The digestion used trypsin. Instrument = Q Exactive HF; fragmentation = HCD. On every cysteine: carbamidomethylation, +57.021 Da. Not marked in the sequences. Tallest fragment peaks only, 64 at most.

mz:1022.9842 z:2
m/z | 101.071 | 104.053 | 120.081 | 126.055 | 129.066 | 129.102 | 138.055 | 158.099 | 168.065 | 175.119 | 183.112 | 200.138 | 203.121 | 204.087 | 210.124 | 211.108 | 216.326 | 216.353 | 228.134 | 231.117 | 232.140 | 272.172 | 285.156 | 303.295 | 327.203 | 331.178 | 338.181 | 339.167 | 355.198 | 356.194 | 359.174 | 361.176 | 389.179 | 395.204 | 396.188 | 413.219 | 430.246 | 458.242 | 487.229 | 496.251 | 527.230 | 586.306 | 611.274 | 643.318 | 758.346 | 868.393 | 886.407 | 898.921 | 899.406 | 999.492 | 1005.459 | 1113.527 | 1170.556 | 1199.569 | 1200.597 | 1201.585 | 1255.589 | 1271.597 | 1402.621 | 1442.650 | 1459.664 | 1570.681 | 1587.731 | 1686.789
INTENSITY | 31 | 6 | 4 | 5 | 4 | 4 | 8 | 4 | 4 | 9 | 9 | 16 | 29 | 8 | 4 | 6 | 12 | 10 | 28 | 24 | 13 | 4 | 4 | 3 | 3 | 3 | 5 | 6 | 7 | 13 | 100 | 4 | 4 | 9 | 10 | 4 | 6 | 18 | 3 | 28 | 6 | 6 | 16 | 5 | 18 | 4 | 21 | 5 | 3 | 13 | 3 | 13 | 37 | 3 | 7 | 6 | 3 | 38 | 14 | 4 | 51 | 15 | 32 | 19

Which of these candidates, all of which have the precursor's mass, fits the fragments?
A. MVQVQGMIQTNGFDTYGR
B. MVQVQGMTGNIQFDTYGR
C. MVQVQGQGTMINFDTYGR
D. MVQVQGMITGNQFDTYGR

Choice B (MVQVQGMTGNIQFDTYGR).

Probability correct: 99%
Assignments:
y1: 175.119
y2: 232.140
y3: 395.204
y4: 496.251
y5: 611.274
y6: 758.346
y7: 886.407
y8: 999.492
y9: 1113.527
y10: 1170.556
y11: 1271.597
y12: 1402.621
y13: 1459.664
y14: 1587.731
y15: 1686.789
b2: 231.117
b3: 359.174
b4: 458.242
b5: 586.306
b6: 643.318
y7-H2O: 868.393
y13-NH3: 1442.650
y14-NH3: 1570.681
y16-H2O²⁺: 898.921
y16-NH3²⁺: 899.406
a2: 203.121
a3: 331.178
a4: 430.246
int(VQ-CO): 200.138
int(VQ): 228.134
int(VQG): 285.156
int(VQV): 327.203
int(QVQ): 356.194
immonium Q: 101.071
immonium M: 104.053
immonium F: 120.081